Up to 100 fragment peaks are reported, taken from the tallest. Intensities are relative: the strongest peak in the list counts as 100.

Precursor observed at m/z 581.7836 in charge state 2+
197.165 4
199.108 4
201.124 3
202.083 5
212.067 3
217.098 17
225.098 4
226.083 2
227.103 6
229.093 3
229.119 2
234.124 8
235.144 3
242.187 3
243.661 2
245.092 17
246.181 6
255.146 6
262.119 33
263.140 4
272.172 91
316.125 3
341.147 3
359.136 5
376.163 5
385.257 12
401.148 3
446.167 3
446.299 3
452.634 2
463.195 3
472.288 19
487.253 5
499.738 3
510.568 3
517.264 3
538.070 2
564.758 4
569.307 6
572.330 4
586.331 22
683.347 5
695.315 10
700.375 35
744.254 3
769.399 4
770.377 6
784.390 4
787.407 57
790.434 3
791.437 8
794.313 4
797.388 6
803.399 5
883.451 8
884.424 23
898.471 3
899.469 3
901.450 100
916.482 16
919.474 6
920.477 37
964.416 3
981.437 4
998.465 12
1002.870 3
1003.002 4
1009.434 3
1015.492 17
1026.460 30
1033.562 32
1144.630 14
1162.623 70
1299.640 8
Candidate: FNNSNNSIPR
Match probability: 99%
Mods: none | Chemical formula: C48H75N17O17 | Theoretical neutral mass: 1161.5527 Da | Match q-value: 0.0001
Matched peaks: 901.450 is y8 | 272.172 is y2 | 787.407 is y7 | 700.375 is y6 | 262.119 is b2 | 884.424 is y8-NH3 | 586.331 is y5 | 472.288 is y4 | 245.092 is b2-NH3 | 1015.492 is y9 | 998.465 is y9-NH3 | 385.257 is y3 | 234.124 is a2 | 255.146 is y2-NH3 | 569.307 is y5-NH3 | 770.377 is y7-NH3 | 359.136 is b3-NH3 | 376.163 is b3 | 683.347 is y6-NH3 | 202.083 is internal-NS | 769.399 is y7-H2O | 229.093 is internal-NN | 499.738 is y9-NH3²⁺ | 446.167 is b4-NH3 | 201.124 is internal-SI | 316.125 is internal-NNS | 463.195 is b4

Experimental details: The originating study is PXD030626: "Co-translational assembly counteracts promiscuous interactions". Taxon: Saccharomyces cerevisiae. Experimental condition: material: affinity pull-down eluate. The digestion used trypsin. Tandem mass spectra were obtained on Orbitrap Fusion Lumos. Charge deconvolution was applied to those fragments whose charge was readable.